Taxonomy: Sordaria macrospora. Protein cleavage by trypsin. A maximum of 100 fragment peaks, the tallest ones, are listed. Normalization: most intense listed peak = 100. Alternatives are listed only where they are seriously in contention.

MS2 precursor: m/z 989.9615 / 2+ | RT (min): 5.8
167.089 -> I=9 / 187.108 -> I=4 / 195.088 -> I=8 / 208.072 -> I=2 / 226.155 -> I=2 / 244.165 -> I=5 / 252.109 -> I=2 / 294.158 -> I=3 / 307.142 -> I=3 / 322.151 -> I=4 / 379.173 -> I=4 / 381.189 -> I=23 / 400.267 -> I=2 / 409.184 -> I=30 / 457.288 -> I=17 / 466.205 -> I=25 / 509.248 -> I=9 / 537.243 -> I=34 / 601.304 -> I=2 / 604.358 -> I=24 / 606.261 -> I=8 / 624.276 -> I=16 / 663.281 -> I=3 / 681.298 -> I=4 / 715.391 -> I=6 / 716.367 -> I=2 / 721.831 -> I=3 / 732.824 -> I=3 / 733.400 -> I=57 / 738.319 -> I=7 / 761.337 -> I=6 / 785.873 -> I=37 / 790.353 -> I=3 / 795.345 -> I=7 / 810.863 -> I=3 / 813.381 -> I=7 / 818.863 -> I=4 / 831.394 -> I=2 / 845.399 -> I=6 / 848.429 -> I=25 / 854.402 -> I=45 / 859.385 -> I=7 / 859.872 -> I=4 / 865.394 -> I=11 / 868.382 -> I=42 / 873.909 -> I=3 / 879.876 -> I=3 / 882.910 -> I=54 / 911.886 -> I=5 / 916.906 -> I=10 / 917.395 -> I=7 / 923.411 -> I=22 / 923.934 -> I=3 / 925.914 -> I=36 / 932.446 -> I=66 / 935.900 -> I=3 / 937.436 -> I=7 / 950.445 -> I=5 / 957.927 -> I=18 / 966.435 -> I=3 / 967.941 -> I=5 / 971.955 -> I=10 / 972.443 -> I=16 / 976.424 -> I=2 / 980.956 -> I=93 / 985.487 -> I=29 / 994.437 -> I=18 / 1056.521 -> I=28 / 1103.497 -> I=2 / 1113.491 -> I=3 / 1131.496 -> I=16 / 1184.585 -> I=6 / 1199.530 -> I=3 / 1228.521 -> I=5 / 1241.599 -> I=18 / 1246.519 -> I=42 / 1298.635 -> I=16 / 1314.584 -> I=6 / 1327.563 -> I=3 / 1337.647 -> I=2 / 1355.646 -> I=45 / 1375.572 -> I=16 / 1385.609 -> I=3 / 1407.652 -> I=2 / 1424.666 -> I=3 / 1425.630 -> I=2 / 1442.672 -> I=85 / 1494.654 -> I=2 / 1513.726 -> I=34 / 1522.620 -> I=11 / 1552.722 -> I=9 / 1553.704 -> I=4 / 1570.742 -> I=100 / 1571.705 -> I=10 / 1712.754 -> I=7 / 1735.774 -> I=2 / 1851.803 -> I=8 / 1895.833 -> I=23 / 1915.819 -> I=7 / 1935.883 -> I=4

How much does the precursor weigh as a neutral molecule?
Applying (m/z − 1.00728) × 2 yields 1977.908 Da.

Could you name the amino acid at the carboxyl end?
K (lysine).

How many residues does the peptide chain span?
Number of residues: 20.

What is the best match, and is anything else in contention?
DVGHGASGGGQAHDEFGRPK, confident

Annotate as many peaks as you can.
a2+: 187.11
internal GH: 195.09
y2-H2O+: 226.16
y2+: 244.17
internal GHG: 252.11
internal VGH: 294.16
a4+: 381.19
y3+: 400.27
b4+: 409.18
y4+: 457.29
b5+: 466.21
a6+: 509.25
b6+: 537.24
y5+: 604.36
b7-H2O+: 606.26
b7+: 624.28
b8-H2O+: 663.28
b8+: 681.30
y6-H2O+: 715.39
y6-NH3+: 716.37
y6+: 733.40
b9+: 738.32
y16++: 785.87
b10+: 795.35
y7-NH3+: 831.39
y17-H2O++: 845.40
y7+: 848.43
y17++: 854.40
b18-H2O++: 859.39
b18-NH3++: 859.87
b18++: 868.38
y18-H2O++: 873.91
y18++: 882.91
b19++: 916.91
y19-NH3++: 923.93
y19++: 932.45
a12+: 966.44
b12-H2O+: 976.42
prec-H2O++: 980.96
y8+: 985.49
b12+: 994.44
y9+: 1056.52
a13+: 1103.50
b13-H2O+: 1113.49
b13+: 1131.50
y10+: 1184.59
b14-H2O+: 1228.52
y11+: 1241.60
b14+: 1246.52
y12+: 1298.64
y13-H2O+: 1337.65
y13+: 1355.65
b15+: 1375.57
y14-H2O+: 1424.67
y14+: 1442.67
y15+: 1513.73
b16+: 1522.62
y16-H2O+: 1552.72
y16-NH3+: 1553.70
y16+: 1570.74
b18+: 1735.77

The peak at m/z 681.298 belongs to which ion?
m/z 681.298 is due to b8+, that is, the first 8 residues (DVGHGASG), charge 1+.

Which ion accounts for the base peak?
The peak at m/z 1570.742 comes from y16+, that is, the last 16 residues (GASGGGQAHDEFGRPK), charge 1+.